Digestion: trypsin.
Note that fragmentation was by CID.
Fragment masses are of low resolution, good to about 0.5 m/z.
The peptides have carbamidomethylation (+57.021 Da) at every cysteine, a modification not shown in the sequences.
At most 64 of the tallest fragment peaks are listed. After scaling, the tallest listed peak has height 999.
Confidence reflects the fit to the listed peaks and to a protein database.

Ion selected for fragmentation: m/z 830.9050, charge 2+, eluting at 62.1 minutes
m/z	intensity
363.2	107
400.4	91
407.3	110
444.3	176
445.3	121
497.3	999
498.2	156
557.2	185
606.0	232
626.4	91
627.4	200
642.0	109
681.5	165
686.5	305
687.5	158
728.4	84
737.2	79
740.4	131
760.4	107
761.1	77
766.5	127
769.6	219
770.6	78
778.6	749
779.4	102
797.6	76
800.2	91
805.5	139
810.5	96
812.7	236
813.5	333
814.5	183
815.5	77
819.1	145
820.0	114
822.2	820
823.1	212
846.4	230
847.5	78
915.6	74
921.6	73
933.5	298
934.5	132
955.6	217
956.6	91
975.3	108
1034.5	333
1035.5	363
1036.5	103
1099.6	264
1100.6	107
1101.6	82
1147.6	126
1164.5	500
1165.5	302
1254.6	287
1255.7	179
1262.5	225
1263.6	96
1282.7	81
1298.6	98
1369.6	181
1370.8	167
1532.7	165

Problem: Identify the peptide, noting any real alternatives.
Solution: KYDGYTSCPLITSR - 99%

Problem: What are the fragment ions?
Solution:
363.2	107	y3
400.4	91	?
407.3	110	?
444.3	176	?
445.3	121	?
497.3	999	?
498.2	156	?
557.2	185	?
606.0	232	?
626.4	91	?
627.4	200	b5
642.0	109	?
681.5	165	?
686.5	305	y6
687.5	158	y6 isotope
728.4	84	b6
737.2	79	?
740.4	131	?
760.4	107	?
761.1	77	?
766.5	127	?
769.6	219	?
770.6	78	?
778.6	749	?
779.4	102	?
797.6	76	?
800.2	91	?
805.5	139	?
810.5	96	?
812.7	236	?
813.5	333	?
814.5	183	?
815.5	77	?
819.1	145	?
820.0	114	?
822.2	820	p-H2O^2+
823.1	212	?
846.4	230	y7
847.5	78	y7 isotope
915.6	74	y8-H2O
921.6	73	?
933.5	298	y8
934.5	132	y8 isotope
955.6	217	?
956.6	91	?
975.3	108	b8
1034.5	333	y9
1035.5	363	?
1036.5	103	?
1099.6	264	?
1100.6	107	?
1101.6	82	?
1147.6	126	?
1164.5	500	?
1165.5	302	?
1254.6	287	y11
1255.7	179	y11 isotope
1262.5	225	?
1263.6	96	?
1282.7	81	?
1298.6	98	b11
1369.6	181	y12
1370.8	167	y12 isotope
1532.7	165	y13

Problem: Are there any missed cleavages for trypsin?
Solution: After K1; 1 in total.

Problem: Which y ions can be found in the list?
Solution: y3, y6, y7, y8, y9, y11, y12 and y13.

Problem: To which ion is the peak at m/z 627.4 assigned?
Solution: The peak at m/z 627.4 is assigned to b5, which represents the first 5 residues (KYDGY), charge 1+.

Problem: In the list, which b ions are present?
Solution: b5, b6, b8 and b11.